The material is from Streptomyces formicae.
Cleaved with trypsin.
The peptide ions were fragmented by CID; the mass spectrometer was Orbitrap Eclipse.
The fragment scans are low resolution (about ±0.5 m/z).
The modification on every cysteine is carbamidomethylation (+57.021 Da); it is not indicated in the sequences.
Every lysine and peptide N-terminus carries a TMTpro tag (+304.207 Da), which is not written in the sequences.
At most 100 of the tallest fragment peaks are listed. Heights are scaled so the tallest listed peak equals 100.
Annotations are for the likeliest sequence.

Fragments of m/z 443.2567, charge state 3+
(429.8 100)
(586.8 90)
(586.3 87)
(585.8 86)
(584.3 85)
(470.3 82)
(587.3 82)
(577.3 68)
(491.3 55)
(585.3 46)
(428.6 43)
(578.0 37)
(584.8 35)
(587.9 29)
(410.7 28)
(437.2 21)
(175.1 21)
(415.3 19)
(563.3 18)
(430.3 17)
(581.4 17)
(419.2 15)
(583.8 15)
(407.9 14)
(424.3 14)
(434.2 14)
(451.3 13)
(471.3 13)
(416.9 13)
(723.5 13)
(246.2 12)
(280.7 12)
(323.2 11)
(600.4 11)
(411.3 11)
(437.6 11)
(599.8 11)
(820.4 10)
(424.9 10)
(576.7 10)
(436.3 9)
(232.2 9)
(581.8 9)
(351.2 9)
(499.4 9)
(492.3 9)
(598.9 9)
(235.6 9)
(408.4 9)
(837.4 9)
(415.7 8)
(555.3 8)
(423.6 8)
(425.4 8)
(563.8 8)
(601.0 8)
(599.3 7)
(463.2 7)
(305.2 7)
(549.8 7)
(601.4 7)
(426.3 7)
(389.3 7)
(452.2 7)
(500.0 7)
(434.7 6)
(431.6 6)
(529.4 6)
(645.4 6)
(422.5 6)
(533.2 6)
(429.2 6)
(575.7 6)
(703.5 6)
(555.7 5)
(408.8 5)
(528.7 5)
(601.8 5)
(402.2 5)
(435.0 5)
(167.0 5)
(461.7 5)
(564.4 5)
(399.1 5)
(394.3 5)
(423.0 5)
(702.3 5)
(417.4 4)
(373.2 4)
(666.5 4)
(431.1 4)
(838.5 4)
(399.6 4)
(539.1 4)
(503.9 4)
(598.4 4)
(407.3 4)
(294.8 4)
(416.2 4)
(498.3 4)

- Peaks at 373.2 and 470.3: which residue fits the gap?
  Observed 97.1, residue mass 97.1, matched to proline (P).

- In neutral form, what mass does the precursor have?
  First m/z − 1.00728, then × 3: 1326.748 Da.

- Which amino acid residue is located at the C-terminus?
  Arginine, written R.

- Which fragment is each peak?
  - 175.1: y1
- 235.6: y4++
- 373.2: y3
- 419.2: y8++
- 429.8: b5++
- 437.6: parent-H2O+++
- 470.3: y4
- 471.3: y4 13C
- 491.3: b1
- 492.3: b1 13C
- 577.3: b8++
- 645.4: b3
- 702.3: b4
- 837.4: y8
- 838.5: y8 13C

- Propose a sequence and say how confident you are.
  WPGGRPPTR
Confidence in the match: 0.99

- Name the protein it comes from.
  Exoenzymes regulatory protein AepA in lipid-linked oligosaccharide synthesis cluster (KY5_1166c, A0A291Q3Y6), residues 134 to 142.

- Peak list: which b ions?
  b1, b3, b4, b5 and b8.

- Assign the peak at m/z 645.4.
  You are looking at b3 at m/z 645.4, which corresponds to the first 3 residues (WPG), charge 1+.

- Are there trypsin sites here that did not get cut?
  Missed cleavages: none.